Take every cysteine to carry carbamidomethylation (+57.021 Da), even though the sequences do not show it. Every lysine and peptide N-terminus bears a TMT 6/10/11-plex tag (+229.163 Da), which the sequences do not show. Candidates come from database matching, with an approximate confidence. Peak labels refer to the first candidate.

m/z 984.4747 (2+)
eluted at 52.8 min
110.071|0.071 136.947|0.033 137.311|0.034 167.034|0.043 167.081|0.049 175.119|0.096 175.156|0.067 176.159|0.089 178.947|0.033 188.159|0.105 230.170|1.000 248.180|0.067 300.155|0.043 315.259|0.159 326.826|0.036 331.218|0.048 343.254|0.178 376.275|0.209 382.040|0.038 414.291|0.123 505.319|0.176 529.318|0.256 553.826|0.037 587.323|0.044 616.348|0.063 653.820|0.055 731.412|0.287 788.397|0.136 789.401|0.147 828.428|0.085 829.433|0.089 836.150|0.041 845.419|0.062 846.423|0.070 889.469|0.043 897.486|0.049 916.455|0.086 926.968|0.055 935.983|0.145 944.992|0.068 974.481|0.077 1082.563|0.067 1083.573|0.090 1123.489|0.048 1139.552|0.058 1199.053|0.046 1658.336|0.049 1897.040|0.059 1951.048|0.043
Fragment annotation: 230.170 -> tag ion, 315.259 -> a1+, 343.254 -> b1+, 376.275 -> y1+, 414.291 -> b2+, 505.319 -> y2+, 529.318 -> b3+, 616.348 -> b4+, 731.412 -> y4+, 788.397 -> b6+, 845.419 -> b7+, 897.486 -> y6-H3PO4+, 916.455 -> b8+, 1082.563 -> y9-H3PO4+, 1083.573 -> y9-H3PO4+ M+1, 1139.552 -> b11-H3PO4+
Call: LADSGDGAGPS(ph)PEEK, probability 0.99
Elemental formula: C74[13C]8H133N18[15N]2O33P
Monoisotopic mass: 1966.9291 Da
Precursor error: +2.9 ppm
Intensity explained: 59%
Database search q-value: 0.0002
Protein: G-patch domain and KOW motifs-containing protein (GPKOW, Q92917)
Species: Homo sapiens

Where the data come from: The material is from Homo sapiens. Phosphoproteomics of three human biliary tract cancer cell lines treated briefly with the LAT1 inhibitor JPH203 versus untreated controls. Cells were treated for 15 or 30 minutes to find immediate phosphorylation signaling changes. Experimental condition: material: biliary tract cancer cells; strain: KKU-100; time: 30 min; extract: Fe(III)-IMAC phosphopeptide enrichment. The proteins underwent trypsin digestion. Spectra from Q Exactive.